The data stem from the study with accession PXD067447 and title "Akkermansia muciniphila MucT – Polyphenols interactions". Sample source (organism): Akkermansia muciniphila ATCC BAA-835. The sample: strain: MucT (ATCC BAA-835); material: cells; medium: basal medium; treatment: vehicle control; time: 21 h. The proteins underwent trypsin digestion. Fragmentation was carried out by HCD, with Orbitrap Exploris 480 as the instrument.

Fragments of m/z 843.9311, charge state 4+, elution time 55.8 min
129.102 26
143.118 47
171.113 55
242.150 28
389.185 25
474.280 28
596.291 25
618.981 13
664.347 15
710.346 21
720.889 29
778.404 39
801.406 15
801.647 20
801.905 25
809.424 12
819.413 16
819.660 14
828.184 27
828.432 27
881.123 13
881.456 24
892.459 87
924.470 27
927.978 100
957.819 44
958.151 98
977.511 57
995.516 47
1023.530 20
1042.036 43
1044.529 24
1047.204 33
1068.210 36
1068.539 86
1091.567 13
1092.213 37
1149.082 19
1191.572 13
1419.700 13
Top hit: VAAM[Oxidation]LTELCKDVEVAVEDISKETRHDLWR [99%]
Formula: C145H238N40O48S2; Theoretical neutral mass: 3371.6854 Da; Mass error: +2.9 ppm; Matched intensity: 79%; Backbone bonds with an ion: 15 of 28
Fragment annotation: 143.118 a2+ | 171.113 b2+ | 242.150 b3+ | 389.185 b4+ | 474.280 y3+ | 596.291 b11++ | 618.981 y15+++ | 664.347 y10++ | 710.346 b13++ | 720.889 y11++ | 778.404 y12++ | 801.406 y27++++ | 881.123 y22+++ | 881.456 y22+++ 13C | 892.459 y14++ | 927.978 y15++ | 957.819 y24+++ | 958.151 y24+++ 13C | 977.511 y16++ | 995.516 y25+++ | 1042.036 y17++ | 1044.529 y26+++ | 1068.210 y27+++ | 1068.539 y27+++ 13C | 1091.567 y18++ | 1149.082 y19++ | 1191.572 b11+ | 1419.700 b13+